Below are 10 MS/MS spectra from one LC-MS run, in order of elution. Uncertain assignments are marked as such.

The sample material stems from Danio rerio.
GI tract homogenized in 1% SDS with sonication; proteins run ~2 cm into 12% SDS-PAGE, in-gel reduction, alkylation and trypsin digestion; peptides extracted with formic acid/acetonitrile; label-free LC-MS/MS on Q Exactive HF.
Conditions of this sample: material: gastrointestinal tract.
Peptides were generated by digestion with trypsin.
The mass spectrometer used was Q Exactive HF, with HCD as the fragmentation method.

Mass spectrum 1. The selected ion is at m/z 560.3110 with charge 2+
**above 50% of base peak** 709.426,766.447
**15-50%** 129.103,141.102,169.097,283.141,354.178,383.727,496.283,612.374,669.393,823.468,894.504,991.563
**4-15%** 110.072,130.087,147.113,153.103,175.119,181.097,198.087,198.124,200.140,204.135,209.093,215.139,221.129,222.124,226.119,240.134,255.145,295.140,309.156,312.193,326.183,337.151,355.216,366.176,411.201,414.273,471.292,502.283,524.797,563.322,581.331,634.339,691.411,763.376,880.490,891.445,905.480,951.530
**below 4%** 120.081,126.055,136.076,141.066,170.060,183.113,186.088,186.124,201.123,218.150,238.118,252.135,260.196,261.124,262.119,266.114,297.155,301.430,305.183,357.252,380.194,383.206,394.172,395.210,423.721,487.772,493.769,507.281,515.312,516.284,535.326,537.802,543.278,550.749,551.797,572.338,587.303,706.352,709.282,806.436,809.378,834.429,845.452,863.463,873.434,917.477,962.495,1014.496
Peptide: [Carbamidomethyl]-APANPPTGPLK
ID confidence: likely, 65%
Other candidates: something else (unlikely, 35%)
Annotation: 147.11: y1 | 260.20: y2 | 357.25: y3 | 414.27: y4 | 515.31: y5 | 612.37: y6 | 709.43: y7 | 355.22: y7++ | 823.47: y8 | 894.50: y9 | 991.56: y10 | 496.28: y10++ | 226.12: b2 | 297.16: b3 | 411.20: b4 | 706.35: b7 | 763.38: b8 | 129.10: y1-H2O | 130.09: y1-NH3 | 691.41: y7-H2O | 806.44: y8-NH3 | 487.77: y10-NH3++ | 394.17: b4-NH3 | 587.30: b6-H2O | 198.12: a2 | 383.21: a4 | 551.80: parent-NH3++ | 283.14: PAN internal | 309.16: NPP internal | 380.19: PANP internal | 563.32: PPTGPL internal

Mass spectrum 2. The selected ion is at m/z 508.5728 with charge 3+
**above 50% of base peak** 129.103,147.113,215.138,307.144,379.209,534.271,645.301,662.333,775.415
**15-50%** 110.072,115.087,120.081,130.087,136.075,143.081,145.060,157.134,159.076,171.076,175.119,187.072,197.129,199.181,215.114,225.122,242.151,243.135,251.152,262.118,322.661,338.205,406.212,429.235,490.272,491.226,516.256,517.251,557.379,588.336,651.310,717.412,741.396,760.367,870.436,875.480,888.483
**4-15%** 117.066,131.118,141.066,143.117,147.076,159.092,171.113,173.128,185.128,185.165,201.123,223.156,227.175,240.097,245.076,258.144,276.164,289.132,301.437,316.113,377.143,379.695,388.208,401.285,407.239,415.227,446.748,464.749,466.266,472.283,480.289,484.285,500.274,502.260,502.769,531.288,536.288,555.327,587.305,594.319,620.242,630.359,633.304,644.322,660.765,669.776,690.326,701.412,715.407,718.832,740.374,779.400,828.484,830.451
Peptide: SGNEN[Deamidated]ELKDM[Oxidation]ITR
ID confidence: likely, 65%
Other candidates: SGN[Deamidated]ENELKDM[Oxidation]ITR (unlikely, 20%); something else (unlikely, 15%)
Annotation for the leading candidate: 175.12: y1 | 276.16: y2 | 536.29: y4 | 651.31: y5 | 779.40: y6 | 446.75: y7++ | 633.30: y10++ | 690.33: y11++ | 718.83: y12++ | 145.06: b2 | 472.28: y4-CH4SO | 715.41: y6-CH4SO | 875.48: y7-NH3 | 502.26: y8-H2O++ | 117.07: a2

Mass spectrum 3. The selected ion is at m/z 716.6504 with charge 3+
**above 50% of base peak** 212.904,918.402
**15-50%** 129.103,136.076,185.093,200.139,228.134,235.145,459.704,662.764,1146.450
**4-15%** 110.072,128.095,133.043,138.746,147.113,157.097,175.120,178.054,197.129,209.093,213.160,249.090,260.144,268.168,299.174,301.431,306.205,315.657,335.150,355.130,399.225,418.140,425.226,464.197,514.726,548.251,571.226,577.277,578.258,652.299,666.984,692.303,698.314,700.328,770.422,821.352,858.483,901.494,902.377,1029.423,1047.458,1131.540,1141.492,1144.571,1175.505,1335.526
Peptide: NIAASGGQ[Deamidated]IC[Carbamidomethyl]EQPEDIEC[Carbamidomethyl]R
ID confidence: probable, 90%
Backbone bonds with an ion: 12 of 18
Annotation: 175.12: y1 | 335.15: y2 | 464.20: y3 | 577.28: y4 | 692.30: y5 | 821.35: y6 | 918.40: y7 | 459.70: y7++ | 1175.51: y9 | 1335.53: y10 | 228.13: b2 | 299.17: b3 | 700.33: b8 | 1029.42: y8-NH3 | 514.73: y8-H2O++ | 200.14: a2 | 418.14: C[Carbamidomethyl]EQ internal | 133.04: imm. C(cam)

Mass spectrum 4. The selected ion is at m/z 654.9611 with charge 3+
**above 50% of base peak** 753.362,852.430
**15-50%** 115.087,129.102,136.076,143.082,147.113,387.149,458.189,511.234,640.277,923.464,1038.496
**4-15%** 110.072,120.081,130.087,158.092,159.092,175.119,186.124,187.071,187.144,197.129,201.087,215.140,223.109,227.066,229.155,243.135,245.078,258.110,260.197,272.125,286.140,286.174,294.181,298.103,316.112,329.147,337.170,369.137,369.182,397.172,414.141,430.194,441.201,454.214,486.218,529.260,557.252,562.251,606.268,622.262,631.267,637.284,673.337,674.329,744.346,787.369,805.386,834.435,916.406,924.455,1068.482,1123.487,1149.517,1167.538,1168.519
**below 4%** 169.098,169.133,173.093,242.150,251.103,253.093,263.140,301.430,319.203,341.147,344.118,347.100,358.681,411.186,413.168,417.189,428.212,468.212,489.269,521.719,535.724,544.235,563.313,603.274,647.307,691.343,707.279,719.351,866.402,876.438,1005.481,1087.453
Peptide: YSGHWLGDNGANW[Oxidation]NDIK
ID confidence: probable, 90%
Backbone bonds with an ion: 10 of 16
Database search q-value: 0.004
Annotation: 147.11: y1 | 260.20: y2 | 489.27: y4 | 691.34: y5 | 805.39: y6 | 876.44: y7 | 251.10: b2 | 631.27: b5 | 744.35: b6 | 916.41: b8 | 1087.45: b10 | 544.24: b10++ | 129.10: y1-H2O | 130.09: y1-NH3 | 673.34: y5-H2O | 337.17: y5-H2O++ | 787.37: y6-H2O | 430.19: y7-NH3++ | 535.72: b10-NH3++ | 223.11: a2 | 110.07: imm. H | 136.08: imm. Y | 159.09: imm. W

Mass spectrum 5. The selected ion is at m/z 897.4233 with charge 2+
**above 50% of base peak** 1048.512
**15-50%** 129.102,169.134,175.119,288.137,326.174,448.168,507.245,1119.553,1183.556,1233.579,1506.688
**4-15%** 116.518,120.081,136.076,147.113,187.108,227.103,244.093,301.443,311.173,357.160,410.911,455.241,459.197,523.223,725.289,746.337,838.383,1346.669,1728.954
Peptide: [Carbamyl]-LMC[Carbamidomethyl]LNAPILSDSTC[Carbamidomethyl]R
ID confidence: likely, 80%
Other candidates: something else (unlikely, 20%)
Annotation: 175.12: y1 | 523.22: y4 | 725.29: y6 | 838.38: y7 | 1048.51: y9 | 1119.55: y10 | 1233.58: y11 | 1346.67: y12 | 1506.69: y13 | 288.14: b2 | 448.17: b3 | 746.34: b6 | 129.10: a1

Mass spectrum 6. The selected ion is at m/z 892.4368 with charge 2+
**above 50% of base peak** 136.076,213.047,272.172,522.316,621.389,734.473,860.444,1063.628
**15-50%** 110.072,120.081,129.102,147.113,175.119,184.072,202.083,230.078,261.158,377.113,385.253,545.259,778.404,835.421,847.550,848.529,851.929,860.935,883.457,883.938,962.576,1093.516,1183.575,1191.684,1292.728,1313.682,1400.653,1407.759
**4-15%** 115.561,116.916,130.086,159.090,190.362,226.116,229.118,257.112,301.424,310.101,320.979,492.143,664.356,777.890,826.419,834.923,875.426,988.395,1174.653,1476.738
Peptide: N[Deamidated]NM[Oxidation]DTQTDIIVHLPR
ID confidence: likely, 70%
Other candidates: NN[Deamidated]M[Oxidation]DTQTDIIVHLPR (unlikely, 25%)
Annotation for the leading candidate: 175.12: y1 | 272.17: y2 | 385.25: y3 | 522.32: y4 | 621.39: y5 | 734.47: y6 | 847.55: y7 | 962.58: y8 | 1063.63: y9 | 1191.68: y10 | 1292.73: y11 | 1407.76: y12 | 834.92: y14++ | 230.08: b2 | 377.11: b3 | 492.14: b4 | 1174.65: y10-NH3 | 826.42: y14-NH3++ | 202.08: a2 | 229.12: DI internal | 110.07: imm. H | 835.42: y14++ iso1

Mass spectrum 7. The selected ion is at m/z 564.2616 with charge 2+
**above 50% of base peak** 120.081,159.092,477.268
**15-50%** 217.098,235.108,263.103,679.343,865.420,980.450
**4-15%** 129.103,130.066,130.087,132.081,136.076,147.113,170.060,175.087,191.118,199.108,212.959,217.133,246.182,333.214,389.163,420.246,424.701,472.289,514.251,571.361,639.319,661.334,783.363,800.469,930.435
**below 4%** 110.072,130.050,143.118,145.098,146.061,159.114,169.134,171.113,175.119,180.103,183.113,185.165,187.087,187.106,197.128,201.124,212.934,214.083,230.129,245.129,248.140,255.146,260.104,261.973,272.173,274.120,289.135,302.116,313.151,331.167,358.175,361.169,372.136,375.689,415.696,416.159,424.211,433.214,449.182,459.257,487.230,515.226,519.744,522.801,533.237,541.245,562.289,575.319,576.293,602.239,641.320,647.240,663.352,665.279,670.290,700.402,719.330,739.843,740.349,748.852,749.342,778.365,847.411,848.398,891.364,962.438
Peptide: FDWW[Oxidation]GSSVK
ID confidence: likely, 75%
Other candidates: something else (unlikely, 25%)
Annotation: 147.11: y1 | 246.18: y2 | 333.21: y3 | 420.25: y4 | 477.27: y5 | 679.34: y6 | 865.42: y7 | 433.21: y7++ | 980.45: y8 | 263.10: b2 | 449.18: b3 | 129.10: y1-H2O | 130.09: y1-NH3 | 459.26: y5-H2O | 230.13: y5-H2O++ | 661.33: y6-H2O | 331.17: y6-H2O++ | 847.41: y7-H2O | 848.40: y7-NH3 | 424.21: y7-H2O++ | 424.70: y7-NH3++ | 962.44: y8-H2O | 235.11: a2 | 159.11: SV-CO internal | 187.11: SV internal | 260.10: W[Oxidation]G internal | 274.12: DW-CO internal | 302.12: DW internal | 361.17: WW[Oxidation]-CO internal | 389.16: WW[Oxidation] internal | 120.08: imm. F | 159.09: imm. W

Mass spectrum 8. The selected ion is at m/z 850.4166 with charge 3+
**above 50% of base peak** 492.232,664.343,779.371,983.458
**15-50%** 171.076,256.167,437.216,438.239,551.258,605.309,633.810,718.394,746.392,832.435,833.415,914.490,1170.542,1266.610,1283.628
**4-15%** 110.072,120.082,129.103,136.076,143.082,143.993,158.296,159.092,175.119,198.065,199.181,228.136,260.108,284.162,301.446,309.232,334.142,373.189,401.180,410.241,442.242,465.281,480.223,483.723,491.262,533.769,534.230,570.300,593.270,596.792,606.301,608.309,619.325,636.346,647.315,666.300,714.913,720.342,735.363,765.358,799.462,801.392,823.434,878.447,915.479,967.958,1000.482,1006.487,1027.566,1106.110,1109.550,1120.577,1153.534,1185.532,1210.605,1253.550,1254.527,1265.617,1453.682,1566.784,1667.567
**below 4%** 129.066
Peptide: GPP[Oxidation]GLP[Oxidation]GFSGTP[Oxidation]GIP[Oxidation]GLP[Oxidation]GQDGAP[Oxidation]GPR
ID confidence: unlikely, 25%
Other candidates: GP[Oxidation]PGLP[Oxidation]GFSGTP[Oxidation]GIP[Oxidation]GLP[Oxidation]GQDGAP[Oxidation]GPR (unlikely, 15%); something else (possible, 60%)
Annotation for the leading candidate: 175.12: y1 | 442.24: y4 | 570.30: y6 | 983.46: y10 | 492.23: y10++ | 1266.61: y13 | 633.81: y13++ | 438.24: b5 | 608.31: b7 | 1000.48: b11 | 1170.54: b13 | 1283.63: b14 | 1566.78: b17 | 483.72: y10-NH3++ | 1265.62: b14-H2O | 410.24: a5 | 284.16: P[Oxidation]GL internal | 120.08: imm. F

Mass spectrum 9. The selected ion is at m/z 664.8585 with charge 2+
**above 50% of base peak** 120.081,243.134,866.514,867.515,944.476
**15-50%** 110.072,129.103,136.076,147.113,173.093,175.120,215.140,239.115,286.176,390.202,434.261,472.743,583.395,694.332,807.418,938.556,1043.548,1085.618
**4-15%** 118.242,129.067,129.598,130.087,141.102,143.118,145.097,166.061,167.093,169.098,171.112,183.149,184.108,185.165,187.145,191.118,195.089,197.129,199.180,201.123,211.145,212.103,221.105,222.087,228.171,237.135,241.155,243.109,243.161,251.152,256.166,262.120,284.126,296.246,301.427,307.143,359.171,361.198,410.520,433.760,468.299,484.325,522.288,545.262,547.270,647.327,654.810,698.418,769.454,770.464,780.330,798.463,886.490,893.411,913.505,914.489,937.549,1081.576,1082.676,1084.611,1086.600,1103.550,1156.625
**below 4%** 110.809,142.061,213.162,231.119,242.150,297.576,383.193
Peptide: TAIVHLFE[Carbamidomethyl]WR
ID confidence: probable, 90%
Backbone bonds with an ion: 8 of 9
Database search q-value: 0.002
Annotation: 175.12: y1 | 361.20: y2 | 547.27: y3 | 694.33: y4 | 807.42: y5 | 944.48: y6 | 472.74: y6++ | 1043.55: y7 | 1156.63: y8 | 173.09: b2 | 286.18: b3 | 145.10: a2 | 110.07: imm. H | 120.08: imm. F

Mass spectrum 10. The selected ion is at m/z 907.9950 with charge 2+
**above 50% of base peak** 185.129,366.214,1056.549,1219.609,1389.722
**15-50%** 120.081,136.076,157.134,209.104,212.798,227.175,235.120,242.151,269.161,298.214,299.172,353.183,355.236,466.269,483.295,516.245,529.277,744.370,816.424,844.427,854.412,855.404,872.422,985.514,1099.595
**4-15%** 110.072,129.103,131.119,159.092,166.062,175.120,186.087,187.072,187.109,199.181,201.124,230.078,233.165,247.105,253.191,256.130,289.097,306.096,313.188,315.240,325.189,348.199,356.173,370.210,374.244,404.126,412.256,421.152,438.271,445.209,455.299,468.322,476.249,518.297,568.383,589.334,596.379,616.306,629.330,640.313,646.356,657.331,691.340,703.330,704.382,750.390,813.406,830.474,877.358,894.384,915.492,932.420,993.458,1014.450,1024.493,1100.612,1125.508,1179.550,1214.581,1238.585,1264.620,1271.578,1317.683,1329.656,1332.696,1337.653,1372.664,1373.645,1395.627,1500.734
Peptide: ALLQGLYALQSQYPHL
ID confidence: confident, 99%
Backbone bonds with an ion: 13 of 15
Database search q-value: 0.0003
Termini: one end was not made by the enzyme
Annotation: 269.16: y2 | 366.21: y3 | 529.28: y4 | 657.33: y5 | 744.37: y6 | 872.42: y7 | 985.51: y8 | 1056.55: y9 | 1219.61: y10 | 1332.70: y11 | 1389.72: y12 | 185.13: b2 | 298.21: b3 | 483.30: b5 | 596.38: b6 | 830.47: b8 | 640.31: y5-NH3 | 854.41: y7-H2O | 855.40: y7-NH3 | 1500.73: y13-NH3 | 750.39: y13-H2O++ | 466.27: b5-NH3 | 157.13: a2 | 455.30: a5 | 568.38: a6 | 186.09: QG internal | 199.18: LL-CO internal | 227.18: LL internal | 235.12: PH internal | 242.15: LQ internal | 299.17: LQG internal | 313.19: ALQ internal | 355.24: LLQ internal | 412.26: LLQG internal | 476.25: YALQ internal | 110.07: imm. H | 136.08: imm. Y